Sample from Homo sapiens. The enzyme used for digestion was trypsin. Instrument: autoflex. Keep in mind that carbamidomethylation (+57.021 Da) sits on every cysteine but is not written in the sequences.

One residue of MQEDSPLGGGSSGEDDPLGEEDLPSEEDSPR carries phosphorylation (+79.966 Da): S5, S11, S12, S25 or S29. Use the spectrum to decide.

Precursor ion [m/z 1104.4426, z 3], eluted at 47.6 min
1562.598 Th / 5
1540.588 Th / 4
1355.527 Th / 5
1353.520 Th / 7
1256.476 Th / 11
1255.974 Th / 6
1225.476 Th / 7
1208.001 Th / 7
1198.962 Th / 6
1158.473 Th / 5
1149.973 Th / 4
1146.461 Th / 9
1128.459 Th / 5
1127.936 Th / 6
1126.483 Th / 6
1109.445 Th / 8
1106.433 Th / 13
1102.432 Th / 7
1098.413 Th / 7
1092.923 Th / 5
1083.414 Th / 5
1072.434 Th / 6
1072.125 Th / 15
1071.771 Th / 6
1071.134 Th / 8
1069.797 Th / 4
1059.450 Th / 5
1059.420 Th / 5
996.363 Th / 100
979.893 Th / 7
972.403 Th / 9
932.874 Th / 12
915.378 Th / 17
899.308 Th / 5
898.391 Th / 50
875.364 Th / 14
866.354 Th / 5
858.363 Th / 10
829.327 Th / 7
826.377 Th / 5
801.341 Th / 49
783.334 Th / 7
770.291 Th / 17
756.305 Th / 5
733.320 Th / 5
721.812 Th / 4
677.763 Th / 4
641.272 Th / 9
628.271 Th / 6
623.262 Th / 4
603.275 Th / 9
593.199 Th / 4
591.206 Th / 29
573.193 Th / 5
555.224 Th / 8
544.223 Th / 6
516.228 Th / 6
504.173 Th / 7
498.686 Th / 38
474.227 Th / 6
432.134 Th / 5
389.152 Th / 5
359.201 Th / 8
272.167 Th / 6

Modified at S25: MQEDSPLGGGSSGEDDPLGEEDLPS[Phospho]EEDSPR. It is S25, and not S29, that fits y3 at 359.201, y4 at 474.227 and y5 at 603.275. Modification at S25 explains y8++ at 498.686, y13++ at 770.291 and y8 at 996.363; modification at S12 does not. Checked against y8++ at 498.686, y13++ at 770.291 and y8 at 996.363: S25 fits, no fit for S11.

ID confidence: 99%
Fragment annotation: 272.167: y2; 359.201: y3; 389.152: b3; 474.227: y4; 498.686: y8++; 504.173: b4; 555.224: y9++; 573.193: b5-H2O; 591.206: b5; 603.275: y5; 628.271: y11-H3PO4++; 641.272: int(PLGEED); 770.291: y13++; 783.334: b7-H2O; 801.341: b7; 826.377: y15-H3PO4++; 858.363: b8; 866.354: y15-H2O++; 875.364: y15++; 898.391: y8-H3PO4; 899.308: y7; 915.378: b9; 932.874: y16++; 972.403: b10; 996.363: y8; 1059.450: b11; 1071.771: prec-H3PO4+++; 1083.414: y19++; 1109.445: y9; 1126.483: y10-H3PO4; 1128.459: b12-H2O; 1146.461: b12; 1149.973: y22-H3PO4++; 1198.962: y22++; 1255.974: y24++; 1256.476: y24++ 13C; 1353.520: y11; 1562.598: b16